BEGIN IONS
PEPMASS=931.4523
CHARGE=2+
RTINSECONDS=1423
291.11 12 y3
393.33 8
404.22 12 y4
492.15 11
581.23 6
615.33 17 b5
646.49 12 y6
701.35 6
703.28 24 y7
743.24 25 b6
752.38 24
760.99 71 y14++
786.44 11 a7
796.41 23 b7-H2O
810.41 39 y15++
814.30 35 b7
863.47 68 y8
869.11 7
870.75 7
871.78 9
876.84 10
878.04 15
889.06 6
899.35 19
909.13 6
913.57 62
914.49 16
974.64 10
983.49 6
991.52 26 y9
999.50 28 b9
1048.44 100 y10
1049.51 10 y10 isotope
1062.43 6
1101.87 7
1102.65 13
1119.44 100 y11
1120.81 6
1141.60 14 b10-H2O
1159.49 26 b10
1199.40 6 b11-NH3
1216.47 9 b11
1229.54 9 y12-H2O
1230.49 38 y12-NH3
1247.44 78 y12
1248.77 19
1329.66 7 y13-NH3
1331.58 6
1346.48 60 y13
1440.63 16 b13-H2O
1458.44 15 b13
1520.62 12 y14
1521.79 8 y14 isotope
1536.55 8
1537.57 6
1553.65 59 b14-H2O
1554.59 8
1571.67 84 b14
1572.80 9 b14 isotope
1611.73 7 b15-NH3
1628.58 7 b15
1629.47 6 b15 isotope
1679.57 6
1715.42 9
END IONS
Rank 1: EIVC[Propionamide]VQAGQC[Carbamidomethyl]GNQIGSK
Confidence in the match: 90%
Chemical formula: C75H128N24O27S2
Monoisotopic mass: 1860.8822 Da
Precursor error: +4.2 ppm
Intensity explained: 77%
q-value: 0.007
Protein's organism: Trypanosoma brucei

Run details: Sample source (organism): Trypanosoma brucei. Conditions of this sample: material: cell lysate; treatment: affinity pull-down with TbUMSBP2 bait; extract: high-salt eluate, SDS-PAGE gel band, tryptic digest. Digestion of the proteins employed trypsin. Mass spectrometer: LTQ Orbitrap. Fragmentation method: CID. Low-resolution MS/MS; allow 0.5 m/z on fragment masses.